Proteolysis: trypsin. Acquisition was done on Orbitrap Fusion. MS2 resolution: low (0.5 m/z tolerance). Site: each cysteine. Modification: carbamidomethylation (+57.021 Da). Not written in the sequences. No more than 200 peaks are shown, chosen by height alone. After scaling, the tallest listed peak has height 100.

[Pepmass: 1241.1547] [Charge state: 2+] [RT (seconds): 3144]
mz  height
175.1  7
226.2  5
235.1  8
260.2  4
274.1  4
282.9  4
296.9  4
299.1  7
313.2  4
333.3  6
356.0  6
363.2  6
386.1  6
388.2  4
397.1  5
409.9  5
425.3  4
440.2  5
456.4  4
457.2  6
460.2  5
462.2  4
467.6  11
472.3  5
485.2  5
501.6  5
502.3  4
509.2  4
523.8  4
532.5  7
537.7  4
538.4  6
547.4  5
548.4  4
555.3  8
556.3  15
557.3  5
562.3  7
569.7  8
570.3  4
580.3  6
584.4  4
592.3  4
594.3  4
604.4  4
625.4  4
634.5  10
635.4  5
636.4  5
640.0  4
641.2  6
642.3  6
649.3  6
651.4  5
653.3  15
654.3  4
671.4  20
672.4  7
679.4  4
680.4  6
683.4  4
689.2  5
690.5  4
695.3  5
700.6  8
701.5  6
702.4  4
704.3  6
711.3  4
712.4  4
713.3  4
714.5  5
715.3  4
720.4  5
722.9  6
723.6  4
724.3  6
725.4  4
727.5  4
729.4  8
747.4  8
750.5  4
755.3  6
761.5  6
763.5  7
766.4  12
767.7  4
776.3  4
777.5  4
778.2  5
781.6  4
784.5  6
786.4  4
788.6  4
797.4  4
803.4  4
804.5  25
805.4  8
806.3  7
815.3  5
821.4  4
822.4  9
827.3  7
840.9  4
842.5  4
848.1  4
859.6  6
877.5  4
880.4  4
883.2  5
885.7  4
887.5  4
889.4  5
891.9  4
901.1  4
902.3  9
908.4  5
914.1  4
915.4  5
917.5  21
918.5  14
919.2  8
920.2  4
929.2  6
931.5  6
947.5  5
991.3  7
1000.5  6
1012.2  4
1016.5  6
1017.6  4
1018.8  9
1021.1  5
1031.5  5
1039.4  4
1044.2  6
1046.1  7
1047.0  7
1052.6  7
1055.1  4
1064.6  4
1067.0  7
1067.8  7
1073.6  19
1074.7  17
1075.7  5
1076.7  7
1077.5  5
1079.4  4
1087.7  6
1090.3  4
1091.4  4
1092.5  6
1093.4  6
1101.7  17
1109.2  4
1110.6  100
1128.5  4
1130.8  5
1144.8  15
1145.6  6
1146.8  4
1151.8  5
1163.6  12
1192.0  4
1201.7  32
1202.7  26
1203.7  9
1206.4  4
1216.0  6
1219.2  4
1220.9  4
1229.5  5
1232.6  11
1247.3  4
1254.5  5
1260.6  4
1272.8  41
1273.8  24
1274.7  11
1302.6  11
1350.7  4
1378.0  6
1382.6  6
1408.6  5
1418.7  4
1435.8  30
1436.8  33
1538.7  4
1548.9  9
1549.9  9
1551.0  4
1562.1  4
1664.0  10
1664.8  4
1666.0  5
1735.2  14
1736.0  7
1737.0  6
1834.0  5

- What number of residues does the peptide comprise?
  It has 26 residues.

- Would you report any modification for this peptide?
  No, there is none to report.

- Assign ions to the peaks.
  175.1 -> y1 +R, 363.2 -> y3 +TS, 547.4 -> y5 +LA, 634.5 -> y6 +S, 804.5 -> y8 +GL, 1073.6 -> y11 +GVI, 1144.8 -> y12 +A, 1201.7 -> y13 +G, 1272.8 -> y14 +A, 1435.8 -> y15 +Y, 1548.9 -> y16 +L, 1664.0 -> y17 +D, 1735.2 -> y18 +A, 1834.0 -> y19 +V, 1408.6 -> b15, 915.4 -> b10-H2O, 235.1 -> a2, 747.4 -> b8 or y7, 917.5 -> y9 or y19^2+, 635.4 -> y6 M+1, 805.4 -> y8 M+1, 1145.6 -> y12 M+1, 1202.7 -> y13 M+1, 1273.8 -> y14 M+1, 1436.8 -> y15 M+1, 1549.9 -> y16 M+1, 1664.8 -> y17 M+1, 1736.0 -> y18 M+1

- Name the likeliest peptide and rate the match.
  YVPGGSSVADLYAGAGVIGLSLATSR (0.99)

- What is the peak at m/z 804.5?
  The ion y8 accounts for m/z 804.5: the last 8 residues (GLSLATSR), charge 1+.